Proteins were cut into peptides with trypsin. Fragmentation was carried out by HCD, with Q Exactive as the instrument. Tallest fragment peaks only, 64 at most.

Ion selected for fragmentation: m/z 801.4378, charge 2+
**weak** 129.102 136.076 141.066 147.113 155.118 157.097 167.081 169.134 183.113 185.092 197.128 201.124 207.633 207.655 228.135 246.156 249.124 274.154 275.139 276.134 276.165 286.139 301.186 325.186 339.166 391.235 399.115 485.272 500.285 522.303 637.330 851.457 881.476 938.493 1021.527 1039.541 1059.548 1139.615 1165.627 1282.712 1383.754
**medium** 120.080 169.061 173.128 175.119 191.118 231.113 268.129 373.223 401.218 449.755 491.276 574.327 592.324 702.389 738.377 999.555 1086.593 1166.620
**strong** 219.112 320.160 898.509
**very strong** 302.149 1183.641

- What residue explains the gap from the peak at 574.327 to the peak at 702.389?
  gap=128.062; residue=glutamine (Q); residue mass=128.059

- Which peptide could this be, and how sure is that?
  AFTVPSTPVQGQITR
Conf.: almost certain, 99%

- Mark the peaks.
  1183.641: y11, 302.149: b3-H2O, 320.160: b3, 898.509: y8, 219.112: b2, 401.218: b4-H2O, 191.118: a2, 491.276: y9-H2O^2, 268.129: int PST-H2O, 592.324: y11^2, 1086.593: y10, 173.128: int TV-CO, 574.327: y5, 702.389: y6, 175.119: y1, 120.080: immonium F, 1166.620: y11-NH3, 449.755: y8^2, 999.555: y9, 231.113: int FT-H2O, 286.139: int PST, 167.081: int PS-H2O, 228.135: int VQ, 500.285: y9^2, 1165.627: y11-H2O, 185.092: int PS, 183.113: int TV-H2O, 201.124: int TV, 169.134: int VP-CO, 1282.712: y12, 197.128: int VP, 249.124: int FT, 157.097: int PS-CO, 325.186: int PVQ, 276.165: y2, 881.476: y8-NH3, 1383.754: y13

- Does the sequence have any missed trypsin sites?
  Missed cleavages: none.

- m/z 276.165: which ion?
  m/z 276.165 is assigned as y2, that is, the last 2 residues (TR), charge 1+.